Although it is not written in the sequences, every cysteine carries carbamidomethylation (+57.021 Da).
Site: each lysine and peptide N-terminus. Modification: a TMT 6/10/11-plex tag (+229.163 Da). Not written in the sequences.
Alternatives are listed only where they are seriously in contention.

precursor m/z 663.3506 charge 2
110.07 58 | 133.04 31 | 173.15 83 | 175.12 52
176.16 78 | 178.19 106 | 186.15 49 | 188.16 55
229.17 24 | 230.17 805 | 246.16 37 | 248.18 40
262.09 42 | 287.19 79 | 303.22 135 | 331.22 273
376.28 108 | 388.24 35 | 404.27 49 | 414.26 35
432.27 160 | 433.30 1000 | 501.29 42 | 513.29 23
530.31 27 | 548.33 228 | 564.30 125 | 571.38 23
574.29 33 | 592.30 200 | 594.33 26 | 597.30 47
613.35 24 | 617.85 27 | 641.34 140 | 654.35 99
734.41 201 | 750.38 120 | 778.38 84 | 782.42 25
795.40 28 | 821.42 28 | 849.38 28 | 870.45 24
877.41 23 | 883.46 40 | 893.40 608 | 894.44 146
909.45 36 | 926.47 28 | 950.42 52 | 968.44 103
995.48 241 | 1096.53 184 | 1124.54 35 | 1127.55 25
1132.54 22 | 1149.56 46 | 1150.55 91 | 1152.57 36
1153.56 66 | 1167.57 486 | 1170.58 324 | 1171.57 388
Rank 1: TTCWDGK (firm)
Modified residues: only the fixed ones | Mass error: +1.2 ppm | Cleavages seen: 6 of 6 | Precursor neutral mass: 1324.687 Da | Order not shown by the fragments: none
Assignments: 133.04 [imm(C(cam))], 230.17 [cleaved tag], 262.09 [int(TC)], 303.22 [a1], 331.22 [b1], 376.28 [y1], 404.27 [a2], 414.26 [b2-H2O], 432.27 [b2], 433.30 [y2], 530.31 [y3-H2O], 548.33 [y3], 564.30 [a3], 574.29 [b3-H2O], 592.30 [b3], 654.35 [parent-H2O++], 734.41 [y4], 750.38 [a4], 778.38 [b4], 877.41 [y5-NH3], 893.40 [b5], 894.44 [y5], 950.42 [b6], 995.48 [y6]

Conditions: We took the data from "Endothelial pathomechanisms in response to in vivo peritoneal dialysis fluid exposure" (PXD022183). Origin (species): Homo sapiens. Proteins were proteolysed with trypsin. How were the spectra acquired? On Q Exactive, using HCD.